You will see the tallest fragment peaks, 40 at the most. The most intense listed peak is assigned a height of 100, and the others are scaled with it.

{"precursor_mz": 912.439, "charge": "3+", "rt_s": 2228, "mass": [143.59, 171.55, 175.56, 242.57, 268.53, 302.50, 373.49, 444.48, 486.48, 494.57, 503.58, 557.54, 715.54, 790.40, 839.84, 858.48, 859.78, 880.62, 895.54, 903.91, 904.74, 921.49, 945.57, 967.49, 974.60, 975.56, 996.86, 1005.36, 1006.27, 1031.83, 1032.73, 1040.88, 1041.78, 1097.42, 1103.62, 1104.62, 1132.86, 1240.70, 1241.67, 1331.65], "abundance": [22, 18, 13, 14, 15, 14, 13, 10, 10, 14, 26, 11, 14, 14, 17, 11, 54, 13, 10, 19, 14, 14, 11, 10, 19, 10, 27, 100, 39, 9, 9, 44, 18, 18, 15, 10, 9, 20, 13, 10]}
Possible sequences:
1. AVADDALAPAYVSNHHEGTTPDSLQR (confident, 99%)
Mods: none
Calculated mass: 2734.2947 Da
Share of listed intensity explained: 53%
Bond coverage: 14 of 25
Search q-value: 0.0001
Observed mass: 2734.295 Da
Peak identities: [(171.55, "b2"), (175.56, "y1"), (242.57, "b3"), (444.48, "a5"), (486.48, "y4-NH3"), (503.58, "y4"), (715.54, "y6"), (839.84, "y15^2"), (895.54, "b10"), (974.60, "y9"), (975.56, "y9 M+1"), (1005.36, "y18^2"), (1031.83, "y19-H2O^2"), (1040.88, "y19^2"), (1097.42, "y20^2"), (1103.62, "y10"), (1104.62, "y10 M+1"), (1132.86, "y21^2"), (1240.70, "y11"), (1241.67, "y11 M+1")]

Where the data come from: The analysed material came from Exaiptasia diaphana. Digest: trypsin. Which instrument and fragmentation? Orbitrap Fusion Lumos and HCD. Expect fragment mass errors of up to 0.5 m/z.